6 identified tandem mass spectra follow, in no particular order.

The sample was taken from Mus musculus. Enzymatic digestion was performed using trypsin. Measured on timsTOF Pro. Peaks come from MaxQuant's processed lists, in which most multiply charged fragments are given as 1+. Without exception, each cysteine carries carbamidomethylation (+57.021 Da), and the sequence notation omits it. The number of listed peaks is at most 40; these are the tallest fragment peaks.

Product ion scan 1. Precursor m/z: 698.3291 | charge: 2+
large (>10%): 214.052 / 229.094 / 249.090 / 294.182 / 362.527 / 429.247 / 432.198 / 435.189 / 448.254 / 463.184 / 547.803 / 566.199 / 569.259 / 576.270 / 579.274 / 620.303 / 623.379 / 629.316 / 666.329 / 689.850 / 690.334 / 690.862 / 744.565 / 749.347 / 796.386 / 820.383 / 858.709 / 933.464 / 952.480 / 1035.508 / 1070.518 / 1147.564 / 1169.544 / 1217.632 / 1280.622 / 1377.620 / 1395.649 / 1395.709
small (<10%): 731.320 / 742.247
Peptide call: TM(ox)DVIAEGDPGFK
Match confidence: 0.99
Precursor mass error: +3.5 ppm
Residues whose order the peaks leave open: T1-M2, D3-V4, G8-D9, P10-G11, F12-K13
Assignments: 294.182 y2, 448.254 y4, 620.303 y6, 749.347 y7, 820.383 y8, 933.464 y9, 1147.564 y11, 249.090 b2, 463.184 b4, 576.270 b5, 435.189 a4, 666.329 prec-CH4SO++, 1395.649 prec

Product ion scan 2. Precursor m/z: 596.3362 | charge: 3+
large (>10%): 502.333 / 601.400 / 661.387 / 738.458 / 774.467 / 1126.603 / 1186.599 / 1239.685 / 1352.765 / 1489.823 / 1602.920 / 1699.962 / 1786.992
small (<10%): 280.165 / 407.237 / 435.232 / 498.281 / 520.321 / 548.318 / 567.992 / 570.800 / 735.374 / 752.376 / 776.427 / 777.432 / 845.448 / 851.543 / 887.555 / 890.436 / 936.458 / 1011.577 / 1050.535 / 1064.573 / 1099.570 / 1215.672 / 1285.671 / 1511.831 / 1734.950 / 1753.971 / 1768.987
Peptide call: SPLHLLDCIHVLLTR
Match confidence: 0.99
Precursor mass error: -3.1 ppm
Residues whose order the peaks leave open: T14-R15
Assignments: 502.333 y4, 601.400 y5, 738.458 y6, 851.543 y7, 1011.577 y8, 1126.603 y9, 1239.685 y10, 1352.765 y11, 1489.823 y12, 1602.920 y13, 1699.962 y14, 435.232 b4, 548.318 b5, 776.427 b7, 936.458 b8, 1186.599 b10, 1285.671 b11, 1511.831 b13, 280.165 b3-H2O, 407.237 a4, 520.321 a5, 1786.992 prec

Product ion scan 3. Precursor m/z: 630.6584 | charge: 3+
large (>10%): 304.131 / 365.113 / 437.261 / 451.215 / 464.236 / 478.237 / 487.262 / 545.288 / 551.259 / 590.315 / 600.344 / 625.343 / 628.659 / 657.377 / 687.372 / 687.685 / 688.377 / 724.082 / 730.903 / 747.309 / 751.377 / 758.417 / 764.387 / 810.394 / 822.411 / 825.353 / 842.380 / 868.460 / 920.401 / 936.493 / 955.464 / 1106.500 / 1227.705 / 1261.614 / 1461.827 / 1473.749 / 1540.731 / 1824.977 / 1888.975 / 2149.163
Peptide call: GVM(ox)ISHSNIIASITGM(ox)AR
Match confidence: 0.90
Precursor mass error: +1.8 ppm
Residues whose order the peaks leave open: G1-M3, S5-N8, S12-I13, T14-R18
Assignments: 551.259 y5, 751.377 y7, 822.411 y8, 1473.749 y14, 304.131 b3, 842.380 b8, 955.464 b9, 478.237 b9++, 487.262 y5-CH4SO, 600.344 y6-CH4SO, 687.372 y7-CH4SO, 758.417 y8-CH4SO, 825.353 b8-NH3

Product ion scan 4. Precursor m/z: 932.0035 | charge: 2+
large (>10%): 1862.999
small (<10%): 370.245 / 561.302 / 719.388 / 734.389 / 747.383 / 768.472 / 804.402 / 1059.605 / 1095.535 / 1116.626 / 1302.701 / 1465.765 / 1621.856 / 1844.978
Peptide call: AGIGVYWGPGHPLNVGIR
Match confidence: 0.90
Precursor mass error: -1.4 ppm
Residues whose order the peaks leave open: A1-I3, G4-V5, P9-H11, P12-R18
Assignments: 768.472 y7, 1059.605 y10, 1116.626 y11, 1302.701 y12, 1465.765 y13, 1621.856 y15, 561.302 b6, 747.383 b7, 804.402 b8, 1095.535 b11, 719.388 a7, 1862.999 prec

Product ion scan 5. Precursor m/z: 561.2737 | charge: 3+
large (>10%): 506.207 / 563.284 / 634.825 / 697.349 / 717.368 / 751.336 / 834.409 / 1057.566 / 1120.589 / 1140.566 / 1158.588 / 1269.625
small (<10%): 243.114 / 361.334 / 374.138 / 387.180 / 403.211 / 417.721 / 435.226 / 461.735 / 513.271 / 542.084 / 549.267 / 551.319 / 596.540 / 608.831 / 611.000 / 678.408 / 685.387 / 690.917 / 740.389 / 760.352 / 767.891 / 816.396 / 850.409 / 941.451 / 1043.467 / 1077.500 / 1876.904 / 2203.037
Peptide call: M(ox)TFQPLNHGFSTSAK
Match confidence: 0.90
Precursor mass error: +3.7 ppm
Residues whose order the peaks leave open: F3-Q4, P5-N7, G9-K15
Assignments: 697.349 y7, 834.409 y8, 1158.588 y11, 717.368 y13++, 767.891 y14++, 816.396 y8-H2O, 1269.625 y12-NH3, 634.825 y12-H2O++, 506.207 b4-H2O

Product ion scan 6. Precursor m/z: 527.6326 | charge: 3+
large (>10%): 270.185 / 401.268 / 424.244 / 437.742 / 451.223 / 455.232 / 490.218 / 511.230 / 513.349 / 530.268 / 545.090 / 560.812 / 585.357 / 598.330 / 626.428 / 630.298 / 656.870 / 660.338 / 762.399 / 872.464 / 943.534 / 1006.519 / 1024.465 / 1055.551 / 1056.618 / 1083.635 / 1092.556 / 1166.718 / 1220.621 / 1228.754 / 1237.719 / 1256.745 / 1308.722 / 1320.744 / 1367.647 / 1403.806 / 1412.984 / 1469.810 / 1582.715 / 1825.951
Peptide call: LFSILSM(ox)M(ox)LLRPK
Match confidence: 0.90
Precursor mass error: -4.4 ppm
Residues whose order the peaks leave open: L1-F2, S3-I4, L5-M8, L10-K13
Assignments: 513.349 y4, 626.428 y5, 560.812 y9++, 1320.744 y11, 943.534 y8-CH4SO, 1056.618 y9-CH4SO, 1256.745 y11-CH4SO, 1403.806 y12-CH4SO